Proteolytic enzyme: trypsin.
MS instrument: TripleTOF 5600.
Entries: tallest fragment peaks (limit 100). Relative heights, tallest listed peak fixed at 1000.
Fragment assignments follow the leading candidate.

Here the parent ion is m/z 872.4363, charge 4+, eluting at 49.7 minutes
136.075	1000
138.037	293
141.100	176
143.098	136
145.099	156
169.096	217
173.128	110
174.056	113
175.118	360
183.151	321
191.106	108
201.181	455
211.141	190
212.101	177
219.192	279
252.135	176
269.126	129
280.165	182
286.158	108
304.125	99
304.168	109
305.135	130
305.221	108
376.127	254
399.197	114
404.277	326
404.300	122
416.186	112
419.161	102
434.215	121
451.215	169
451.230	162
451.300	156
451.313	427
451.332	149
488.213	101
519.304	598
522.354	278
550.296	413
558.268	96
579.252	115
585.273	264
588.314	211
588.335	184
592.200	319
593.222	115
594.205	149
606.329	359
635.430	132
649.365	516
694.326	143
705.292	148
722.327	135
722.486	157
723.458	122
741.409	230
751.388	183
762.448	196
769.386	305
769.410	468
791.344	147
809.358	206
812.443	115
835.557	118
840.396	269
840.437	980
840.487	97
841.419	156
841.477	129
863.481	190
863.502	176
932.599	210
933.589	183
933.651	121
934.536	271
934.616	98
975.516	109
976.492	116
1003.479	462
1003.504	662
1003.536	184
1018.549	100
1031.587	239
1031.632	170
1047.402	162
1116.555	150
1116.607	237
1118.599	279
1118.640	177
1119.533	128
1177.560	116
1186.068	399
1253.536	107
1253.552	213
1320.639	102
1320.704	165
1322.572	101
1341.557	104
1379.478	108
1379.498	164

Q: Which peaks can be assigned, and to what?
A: immonium Y at 136.075, b5+ at 840.437, b6+ at 1003.504, b2+ at 519.304, y5+ at 649.365, b4+ at 769.410, y4+ at 550.296, y21++ at 1186.068, y1+ at 175.118, b3+ at 606.329, b1+ at 404.277, y8+ at 934.536, y9+ at 1031.587, b7+ at 1116.607, a4+ at 741.409, y6+ at 762.448, b3-H2O+ at 588.335, b4-H2O+ at 751.388, y10+ at 1118.640, y7+ at 863.502, y12+ at 1320.704, y3+ at 451.230, internal PPNFEH at 722.327, y21-NH3++ at 1177.560, a5+ at 812.443, internal PNFE at 488.213

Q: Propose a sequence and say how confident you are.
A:
1. (itraq8)-VDSYAYLPPNFEHSIESDSPATIVVFER [0.99]